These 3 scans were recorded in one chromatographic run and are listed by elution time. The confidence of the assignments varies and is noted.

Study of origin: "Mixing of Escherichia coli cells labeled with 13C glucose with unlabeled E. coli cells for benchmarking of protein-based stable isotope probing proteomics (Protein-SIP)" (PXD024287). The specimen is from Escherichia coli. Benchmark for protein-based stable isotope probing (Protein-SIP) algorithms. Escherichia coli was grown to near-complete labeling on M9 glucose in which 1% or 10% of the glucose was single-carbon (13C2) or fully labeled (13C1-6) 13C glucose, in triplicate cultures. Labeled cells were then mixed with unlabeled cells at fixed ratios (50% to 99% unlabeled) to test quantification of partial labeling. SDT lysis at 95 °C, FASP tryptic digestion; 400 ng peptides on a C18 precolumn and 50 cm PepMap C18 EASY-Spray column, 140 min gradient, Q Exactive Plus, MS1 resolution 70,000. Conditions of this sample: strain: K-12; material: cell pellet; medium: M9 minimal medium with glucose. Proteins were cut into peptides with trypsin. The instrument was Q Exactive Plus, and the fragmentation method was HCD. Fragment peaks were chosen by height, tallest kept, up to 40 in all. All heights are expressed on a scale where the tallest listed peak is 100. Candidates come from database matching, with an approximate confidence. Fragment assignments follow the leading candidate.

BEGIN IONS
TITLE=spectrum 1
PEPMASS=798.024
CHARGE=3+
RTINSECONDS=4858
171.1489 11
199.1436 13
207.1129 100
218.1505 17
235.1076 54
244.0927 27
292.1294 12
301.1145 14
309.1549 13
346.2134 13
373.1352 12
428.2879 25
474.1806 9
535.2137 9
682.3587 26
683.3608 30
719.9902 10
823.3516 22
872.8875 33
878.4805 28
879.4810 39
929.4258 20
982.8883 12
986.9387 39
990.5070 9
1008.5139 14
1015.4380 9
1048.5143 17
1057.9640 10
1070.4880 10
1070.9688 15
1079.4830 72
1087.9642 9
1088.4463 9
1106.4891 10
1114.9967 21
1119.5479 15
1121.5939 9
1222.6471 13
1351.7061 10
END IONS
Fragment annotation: nothing assigned
Shortlist: not identified

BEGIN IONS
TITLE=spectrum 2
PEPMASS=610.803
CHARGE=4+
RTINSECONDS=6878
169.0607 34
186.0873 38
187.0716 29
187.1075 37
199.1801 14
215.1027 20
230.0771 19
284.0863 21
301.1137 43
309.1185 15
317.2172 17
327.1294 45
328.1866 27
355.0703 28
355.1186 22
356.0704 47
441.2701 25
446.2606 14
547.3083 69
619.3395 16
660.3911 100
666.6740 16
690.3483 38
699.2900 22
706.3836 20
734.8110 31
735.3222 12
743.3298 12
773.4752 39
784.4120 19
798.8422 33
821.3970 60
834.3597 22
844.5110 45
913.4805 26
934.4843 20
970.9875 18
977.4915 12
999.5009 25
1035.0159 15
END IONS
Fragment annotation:
- 317.2172: y3 +GLK
- 446.2606: y4 +E
- 547.3083: y5 +T
- 660.3911: y6 +I
- 773.4752: y7 +I
- 844.5110: y8 +A
- 970.9875: y19++
- 999.5009: y20++ +G
- 1035.0159: y21++ +A
- 186.0873: b2 +AN
- 301.1137: b3 +D
- 169.0607: b2-NH3
- 284.0863: b3-NH3
- 187.0716: internal-DA
- 230.0771: internal-ND
Shortlist: {"ANDAAGDGTTTATVLAQAIITEGLK with a calcium ion in place of two protons (+37.947 Da); the site is not settled": "low, 40%"}

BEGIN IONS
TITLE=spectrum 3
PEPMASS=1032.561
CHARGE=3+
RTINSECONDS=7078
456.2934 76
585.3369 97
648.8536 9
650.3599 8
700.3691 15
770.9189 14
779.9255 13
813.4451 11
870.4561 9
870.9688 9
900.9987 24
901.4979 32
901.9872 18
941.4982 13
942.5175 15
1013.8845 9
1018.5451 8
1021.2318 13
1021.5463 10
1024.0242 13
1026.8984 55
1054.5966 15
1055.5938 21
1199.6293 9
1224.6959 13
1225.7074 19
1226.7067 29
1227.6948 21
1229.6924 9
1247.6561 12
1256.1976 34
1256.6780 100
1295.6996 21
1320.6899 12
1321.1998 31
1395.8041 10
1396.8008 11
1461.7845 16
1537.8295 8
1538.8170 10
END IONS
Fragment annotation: nothing assigned
Shortlist: not identified